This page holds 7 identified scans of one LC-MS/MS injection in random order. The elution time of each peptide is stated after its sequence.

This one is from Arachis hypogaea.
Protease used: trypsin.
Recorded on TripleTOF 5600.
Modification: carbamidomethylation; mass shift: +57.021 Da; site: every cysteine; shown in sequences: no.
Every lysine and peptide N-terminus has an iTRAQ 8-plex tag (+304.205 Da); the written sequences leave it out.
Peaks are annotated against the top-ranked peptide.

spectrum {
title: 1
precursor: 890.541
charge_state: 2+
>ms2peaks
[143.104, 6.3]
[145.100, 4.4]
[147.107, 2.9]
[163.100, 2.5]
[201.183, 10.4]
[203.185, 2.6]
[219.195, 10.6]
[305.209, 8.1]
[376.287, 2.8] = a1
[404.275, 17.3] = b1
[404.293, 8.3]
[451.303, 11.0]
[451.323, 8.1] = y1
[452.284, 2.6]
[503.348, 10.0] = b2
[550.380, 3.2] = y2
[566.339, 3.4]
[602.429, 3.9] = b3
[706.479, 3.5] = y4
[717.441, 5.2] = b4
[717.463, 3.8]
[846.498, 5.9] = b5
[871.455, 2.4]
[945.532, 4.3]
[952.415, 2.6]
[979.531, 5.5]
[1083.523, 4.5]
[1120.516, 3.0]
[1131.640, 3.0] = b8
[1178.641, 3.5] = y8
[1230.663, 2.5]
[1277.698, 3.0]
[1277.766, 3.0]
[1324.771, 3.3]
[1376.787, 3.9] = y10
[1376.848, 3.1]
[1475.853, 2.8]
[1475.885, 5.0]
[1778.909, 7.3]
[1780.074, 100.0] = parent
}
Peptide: VVVDEVEGVVK, probability 99%
Elution time: 30.4 minutes

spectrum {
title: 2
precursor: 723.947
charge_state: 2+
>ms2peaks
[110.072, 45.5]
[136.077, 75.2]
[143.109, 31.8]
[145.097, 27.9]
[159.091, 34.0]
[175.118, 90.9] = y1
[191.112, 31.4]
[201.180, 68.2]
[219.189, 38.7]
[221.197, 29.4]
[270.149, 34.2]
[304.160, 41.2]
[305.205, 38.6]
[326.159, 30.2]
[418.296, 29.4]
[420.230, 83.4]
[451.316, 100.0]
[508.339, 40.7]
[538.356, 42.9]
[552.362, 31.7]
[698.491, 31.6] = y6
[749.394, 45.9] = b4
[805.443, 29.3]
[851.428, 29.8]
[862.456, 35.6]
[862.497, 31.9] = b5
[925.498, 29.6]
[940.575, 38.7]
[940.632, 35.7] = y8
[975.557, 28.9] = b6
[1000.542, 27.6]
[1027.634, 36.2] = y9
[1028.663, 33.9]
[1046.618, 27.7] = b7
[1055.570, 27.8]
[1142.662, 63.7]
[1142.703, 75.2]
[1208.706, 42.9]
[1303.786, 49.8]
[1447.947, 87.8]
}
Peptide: DSLEIIALLR, probability 99%
Elution time: 47.6 minutes

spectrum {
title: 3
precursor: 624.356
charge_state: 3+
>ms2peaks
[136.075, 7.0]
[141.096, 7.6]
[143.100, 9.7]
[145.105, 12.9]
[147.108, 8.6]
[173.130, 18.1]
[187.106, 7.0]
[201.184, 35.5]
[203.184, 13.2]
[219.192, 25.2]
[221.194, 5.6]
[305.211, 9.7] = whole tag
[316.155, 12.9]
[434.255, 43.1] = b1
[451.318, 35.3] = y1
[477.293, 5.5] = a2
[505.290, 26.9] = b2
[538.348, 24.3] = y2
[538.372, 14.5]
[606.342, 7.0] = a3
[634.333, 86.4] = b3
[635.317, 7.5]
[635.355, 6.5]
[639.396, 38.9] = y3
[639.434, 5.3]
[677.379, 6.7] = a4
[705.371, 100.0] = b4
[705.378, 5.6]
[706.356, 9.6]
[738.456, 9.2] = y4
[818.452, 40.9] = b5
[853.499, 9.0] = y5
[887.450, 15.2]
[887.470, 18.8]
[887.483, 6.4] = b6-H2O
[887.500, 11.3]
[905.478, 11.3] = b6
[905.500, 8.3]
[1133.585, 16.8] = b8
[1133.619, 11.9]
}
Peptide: EAEAISLDVTSK, probability 99%
Elution time: 22.2 minutes

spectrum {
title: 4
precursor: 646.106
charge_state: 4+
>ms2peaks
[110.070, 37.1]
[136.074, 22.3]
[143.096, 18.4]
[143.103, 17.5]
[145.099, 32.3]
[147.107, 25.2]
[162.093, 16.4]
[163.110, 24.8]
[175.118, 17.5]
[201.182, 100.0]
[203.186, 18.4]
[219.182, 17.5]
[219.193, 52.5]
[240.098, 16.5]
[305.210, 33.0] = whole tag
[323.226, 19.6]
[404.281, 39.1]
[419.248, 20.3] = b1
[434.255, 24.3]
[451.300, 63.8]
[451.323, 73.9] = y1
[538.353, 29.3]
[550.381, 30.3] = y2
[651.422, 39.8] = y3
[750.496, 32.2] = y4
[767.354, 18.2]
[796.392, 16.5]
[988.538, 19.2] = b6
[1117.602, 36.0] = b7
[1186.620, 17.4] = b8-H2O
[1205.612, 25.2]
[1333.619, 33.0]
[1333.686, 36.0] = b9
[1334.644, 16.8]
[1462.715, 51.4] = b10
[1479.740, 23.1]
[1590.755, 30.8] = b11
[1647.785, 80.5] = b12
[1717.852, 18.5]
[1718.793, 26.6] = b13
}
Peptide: NLRGENESEEQGAIVTVK, probability 99%
Elution time: 11.2 minutes

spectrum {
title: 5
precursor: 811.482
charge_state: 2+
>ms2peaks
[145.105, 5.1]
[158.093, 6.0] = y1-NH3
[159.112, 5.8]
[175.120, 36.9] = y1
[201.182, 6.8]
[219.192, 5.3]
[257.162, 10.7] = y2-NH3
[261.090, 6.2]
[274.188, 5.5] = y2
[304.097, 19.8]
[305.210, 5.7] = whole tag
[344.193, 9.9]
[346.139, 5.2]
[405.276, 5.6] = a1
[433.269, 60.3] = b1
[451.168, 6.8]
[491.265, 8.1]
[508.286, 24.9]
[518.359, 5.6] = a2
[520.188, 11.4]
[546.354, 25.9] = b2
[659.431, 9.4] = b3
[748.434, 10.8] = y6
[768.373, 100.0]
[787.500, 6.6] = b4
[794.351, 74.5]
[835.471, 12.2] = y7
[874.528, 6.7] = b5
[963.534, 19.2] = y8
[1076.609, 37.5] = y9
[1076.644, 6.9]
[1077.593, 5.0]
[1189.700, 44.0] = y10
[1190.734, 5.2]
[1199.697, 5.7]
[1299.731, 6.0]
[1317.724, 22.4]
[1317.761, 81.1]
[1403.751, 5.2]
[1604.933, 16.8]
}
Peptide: QIIQSPTYIVR, probability 99%
Elution time: 20.4 minutes

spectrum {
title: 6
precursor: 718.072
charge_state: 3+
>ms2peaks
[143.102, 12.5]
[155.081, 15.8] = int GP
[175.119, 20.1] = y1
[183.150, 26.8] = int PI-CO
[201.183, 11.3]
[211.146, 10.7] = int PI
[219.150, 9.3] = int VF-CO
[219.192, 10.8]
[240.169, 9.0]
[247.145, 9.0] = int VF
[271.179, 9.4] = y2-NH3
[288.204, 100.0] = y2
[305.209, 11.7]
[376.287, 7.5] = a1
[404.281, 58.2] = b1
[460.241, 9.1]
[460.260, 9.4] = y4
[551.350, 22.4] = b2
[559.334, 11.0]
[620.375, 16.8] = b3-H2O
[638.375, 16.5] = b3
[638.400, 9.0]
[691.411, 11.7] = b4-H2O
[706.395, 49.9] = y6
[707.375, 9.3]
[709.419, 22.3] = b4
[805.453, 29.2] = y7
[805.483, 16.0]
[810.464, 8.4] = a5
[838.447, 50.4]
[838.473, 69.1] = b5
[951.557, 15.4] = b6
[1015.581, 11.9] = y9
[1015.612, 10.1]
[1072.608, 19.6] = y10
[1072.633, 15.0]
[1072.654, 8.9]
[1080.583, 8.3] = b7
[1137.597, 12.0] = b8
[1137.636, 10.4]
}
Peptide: VFSAELEGPIVFVGDIR, probability 99%
Elution time: 55.9 minutes

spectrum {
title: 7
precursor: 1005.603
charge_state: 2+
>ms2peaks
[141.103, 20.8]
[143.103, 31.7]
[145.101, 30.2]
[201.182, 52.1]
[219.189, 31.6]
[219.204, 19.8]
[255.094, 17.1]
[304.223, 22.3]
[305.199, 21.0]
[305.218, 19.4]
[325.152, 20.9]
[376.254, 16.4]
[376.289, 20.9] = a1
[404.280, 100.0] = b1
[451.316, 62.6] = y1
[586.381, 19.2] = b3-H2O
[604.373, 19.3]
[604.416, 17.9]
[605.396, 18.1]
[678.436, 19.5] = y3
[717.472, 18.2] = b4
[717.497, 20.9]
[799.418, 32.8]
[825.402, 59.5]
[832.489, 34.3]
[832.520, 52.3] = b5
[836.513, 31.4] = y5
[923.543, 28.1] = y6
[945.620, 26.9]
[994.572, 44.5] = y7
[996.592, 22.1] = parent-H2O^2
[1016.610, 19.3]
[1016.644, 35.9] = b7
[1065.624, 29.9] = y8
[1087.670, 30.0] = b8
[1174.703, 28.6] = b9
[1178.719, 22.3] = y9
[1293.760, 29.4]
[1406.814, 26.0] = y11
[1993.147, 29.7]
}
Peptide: VTVLDLAASGTNLK, probability 99%
Elution time: 33.7 minutes